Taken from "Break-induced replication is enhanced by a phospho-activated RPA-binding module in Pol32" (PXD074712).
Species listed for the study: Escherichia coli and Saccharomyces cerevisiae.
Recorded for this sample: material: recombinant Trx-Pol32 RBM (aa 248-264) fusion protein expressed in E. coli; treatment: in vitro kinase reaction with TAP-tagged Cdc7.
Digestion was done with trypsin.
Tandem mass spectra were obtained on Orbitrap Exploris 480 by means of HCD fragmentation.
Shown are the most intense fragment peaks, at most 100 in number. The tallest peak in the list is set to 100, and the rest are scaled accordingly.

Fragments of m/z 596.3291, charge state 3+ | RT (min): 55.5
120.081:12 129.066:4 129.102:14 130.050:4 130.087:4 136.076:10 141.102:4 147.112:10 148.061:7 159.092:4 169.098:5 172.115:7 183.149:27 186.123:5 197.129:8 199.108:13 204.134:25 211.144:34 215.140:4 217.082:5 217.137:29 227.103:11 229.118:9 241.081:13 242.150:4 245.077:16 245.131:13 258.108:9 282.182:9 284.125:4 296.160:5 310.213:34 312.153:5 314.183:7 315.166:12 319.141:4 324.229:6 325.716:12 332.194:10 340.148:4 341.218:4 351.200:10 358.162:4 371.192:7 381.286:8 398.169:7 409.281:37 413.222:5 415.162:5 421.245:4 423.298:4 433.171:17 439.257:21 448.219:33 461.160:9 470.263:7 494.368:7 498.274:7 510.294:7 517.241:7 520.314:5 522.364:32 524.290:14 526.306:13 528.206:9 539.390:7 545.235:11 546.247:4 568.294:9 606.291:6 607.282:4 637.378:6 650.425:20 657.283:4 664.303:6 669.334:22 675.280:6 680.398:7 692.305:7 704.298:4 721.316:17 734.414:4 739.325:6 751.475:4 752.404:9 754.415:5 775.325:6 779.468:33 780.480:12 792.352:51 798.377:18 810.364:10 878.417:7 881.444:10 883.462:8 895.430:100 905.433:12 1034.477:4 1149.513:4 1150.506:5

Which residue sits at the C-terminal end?
K (lysine).

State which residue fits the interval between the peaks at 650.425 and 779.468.
The observed gap, 129.043, agrees with the residue mass of glutamate (E), 129.043.

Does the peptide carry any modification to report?
None to report.

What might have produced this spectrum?
1. PLVVLQEIPEGNFFGK [confident]

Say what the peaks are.
147.11 y1, 204.13 y2, 351.20 y3, 498.27 y4, 669.33 y6, 798.38 y7, 895.43 y8, 448.22 y8++, 211.14 b2, 310.21 b3, 409.28 b4, 522.36 b5, 650.43 b6, 779.47 b7, 129.10 y1-H2O, 130.09 y1-NH3, 186.12 y2-H2O, 183.15 a2, 381.29 a4, 494.37 a5, 751.48 a7, 199.11 PE-CO internal, 227.10 PE internal, 242.15 LQ internal, 258.11 QE internal, 284.13 PEG internal, 319.14 GNF internal, 341.22 VLQ internal, 371.19 LQE internal, 398.17 PEGN internal, 470.26 VLQE internal, 545.24 PEGNF internal, 692.31 PEGNFF internal, 120.08 imm(F)